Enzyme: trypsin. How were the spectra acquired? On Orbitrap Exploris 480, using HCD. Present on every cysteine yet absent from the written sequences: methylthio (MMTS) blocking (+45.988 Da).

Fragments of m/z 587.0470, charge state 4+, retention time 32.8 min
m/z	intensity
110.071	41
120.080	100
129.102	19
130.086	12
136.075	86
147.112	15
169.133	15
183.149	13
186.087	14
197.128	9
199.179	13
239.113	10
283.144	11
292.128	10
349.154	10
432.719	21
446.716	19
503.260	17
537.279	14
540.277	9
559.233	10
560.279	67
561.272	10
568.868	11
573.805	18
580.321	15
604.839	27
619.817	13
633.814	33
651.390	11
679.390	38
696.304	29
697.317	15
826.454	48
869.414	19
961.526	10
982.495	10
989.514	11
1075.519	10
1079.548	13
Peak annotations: y1 (147.112), y7 (869.414), y8 (982.495), y9 (1079.548), y9 2+ (540.277), b6 (696.304), b8 2+ (446.716), b9 2+ (503.260), b11 2+ (633.814), y1-H2O (129.102), y1-NH3 (130.086), internal PV-CO (169.133), internal PV (197.128), internal TH (239.113), immonium H (110.071), immonium F (120.080), immonium Y (136.075)
Proposed sequence: RGSEEHPVINFPLATHYSYK 0.90
Share of listed intensity explained: 52% | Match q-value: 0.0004